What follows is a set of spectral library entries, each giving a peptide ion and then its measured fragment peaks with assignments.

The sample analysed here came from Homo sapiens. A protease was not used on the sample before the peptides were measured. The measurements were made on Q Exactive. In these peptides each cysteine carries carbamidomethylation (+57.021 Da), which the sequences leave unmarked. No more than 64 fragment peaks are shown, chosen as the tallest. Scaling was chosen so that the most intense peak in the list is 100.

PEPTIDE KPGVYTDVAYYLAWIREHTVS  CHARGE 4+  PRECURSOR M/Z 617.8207
110.071 7 imm(H)
120.081 11
129.102 18
136.075 87 imm(Y)
173.128 5 int TV-CO
201.123 6 int TV
207.112 12 int AY-CO
235.107 8 int AY
249.160 10 int YL-CO
254.149 5 int PGV
277.154 7 int YL
299.138 22 int YY-CO
303.135 4
327.133 14 int YY
382.243 7 b4
398.170 9 int AYY
440.215 6 int YYL
464.220 20
492.246 16
511.255 5 int AYYL
545.308 10 b5
574.366 4
599.252 8
633.288 7 int PGVYTD
646.354 6 b6
728.368 13 y6
743.374 14 b7-H2O
761.381 100 b7
803.398 5
832.440 8
841.450 17 y7
860.449 46 b8
894.450 5
903.497 5 a9
931.487 35 b9
989.529 5
993.535 4
1007.537 12
1027.530 30 y8
1069.552 5
1080.556 6 y9-H2O
1094.556 7 b10
1098.567 49 y9
1106.606 7
1126.581 5
1152.589 9
1170.604 16
1194.642 4
1211.646 47 y10
1251.660 7
1269.669 10
1315.655 11
1333.665 18
1356.701 11 y11-H2O
1374.710 67 y11
1386.714 7
1388.695 5
1404.715 16
1432.734 8
1503.761 8
1519.764 13 y12-H2O
1537.773 66 y12
1590.803 10 y13-H2O
1608.812 51 y13
Posterior probability: 99%